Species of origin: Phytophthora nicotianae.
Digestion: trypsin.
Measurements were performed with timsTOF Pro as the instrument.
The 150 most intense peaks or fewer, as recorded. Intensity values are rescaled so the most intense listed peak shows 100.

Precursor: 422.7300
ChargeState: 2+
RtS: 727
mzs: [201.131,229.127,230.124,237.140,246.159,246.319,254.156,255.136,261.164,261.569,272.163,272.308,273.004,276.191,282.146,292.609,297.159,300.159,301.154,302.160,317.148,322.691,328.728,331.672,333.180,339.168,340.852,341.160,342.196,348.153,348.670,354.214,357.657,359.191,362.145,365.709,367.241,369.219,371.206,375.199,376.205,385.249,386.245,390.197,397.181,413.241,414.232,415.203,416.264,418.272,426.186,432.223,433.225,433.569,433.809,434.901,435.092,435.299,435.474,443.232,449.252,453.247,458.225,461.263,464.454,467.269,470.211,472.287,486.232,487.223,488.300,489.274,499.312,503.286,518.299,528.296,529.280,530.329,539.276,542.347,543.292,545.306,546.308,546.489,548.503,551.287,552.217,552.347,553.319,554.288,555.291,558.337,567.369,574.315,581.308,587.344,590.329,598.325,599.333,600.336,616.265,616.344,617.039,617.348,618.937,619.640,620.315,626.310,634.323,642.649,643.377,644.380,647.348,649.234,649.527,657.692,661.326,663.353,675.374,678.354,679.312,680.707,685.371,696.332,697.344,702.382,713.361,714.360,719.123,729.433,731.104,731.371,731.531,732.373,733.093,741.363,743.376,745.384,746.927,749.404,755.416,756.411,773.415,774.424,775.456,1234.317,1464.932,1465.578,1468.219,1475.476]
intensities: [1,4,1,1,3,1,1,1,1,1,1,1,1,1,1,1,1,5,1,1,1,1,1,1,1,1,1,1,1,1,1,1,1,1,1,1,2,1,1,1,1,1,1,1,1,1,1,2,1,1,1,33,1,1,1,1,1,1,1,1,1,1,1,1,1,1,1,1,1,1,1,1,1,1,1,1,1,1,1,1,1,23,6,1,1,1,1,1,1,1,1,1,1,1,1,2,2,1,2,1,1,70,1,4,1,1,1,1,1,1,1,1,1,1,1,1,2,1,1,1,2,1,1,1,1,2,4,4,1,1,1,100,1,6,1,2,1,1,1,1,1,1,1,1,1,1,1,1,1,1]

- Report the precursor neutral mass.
  843.445 Da; that is (m/z − 1.00728) times 2.

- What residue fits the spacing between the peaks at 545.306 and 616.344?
  A residue mass of 71.037, that of alanine (A), matches the observed gap of 71.038.

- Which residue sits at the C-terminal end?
  The residue is arginine (R).

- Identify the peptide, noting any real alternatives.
  IDALGEAR, confident

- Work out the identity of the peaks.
  246.159 is y2, 375.199 is y3, 432.223 is y4, 545.306 is y5, 616.344 is y6, 731.371 is y7, 300.159 is b3, 413.241 is b4, 229.127 is y2-NH3, 598.325 is y6-H2O, 713.361 is y7-H2O, 282.146 is b3-H2O, 272.163 is a3, 385.249 is a4, 376.205 is y3 iso1, 433.225 is y4 iso1, 546.308 is y5 iso1, 617.348 is y6 iso1, 732.373 is y7 iso1

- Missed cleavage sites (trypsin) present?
  There are none.